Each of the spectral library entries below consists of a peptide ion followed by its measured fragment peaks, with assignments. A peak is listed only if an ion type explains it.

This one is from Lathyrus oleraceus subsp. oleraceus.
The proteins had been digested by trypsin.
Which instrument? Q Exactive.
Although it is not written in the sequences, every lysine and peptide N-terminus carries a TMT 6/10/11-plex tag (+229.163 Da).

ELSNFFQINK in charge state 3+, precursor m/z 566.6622
120.081,100 = imm F
230.170,82 = tag ion
331.218,5 = a1
359.212,14 = b1
376.276,38 = y1
472.298,17 = b2
490.319,31 = y2
541.320,8 = b3-H2O
559.329,19 = b3
603.403,22 = y3
645.377,10 = a4
655.362,5 = b4-H2O
673.372,48 = b4
714.436,7 = y4-NH3
792.446,16 = a5
820.440,22 = b5
Match probability: 99%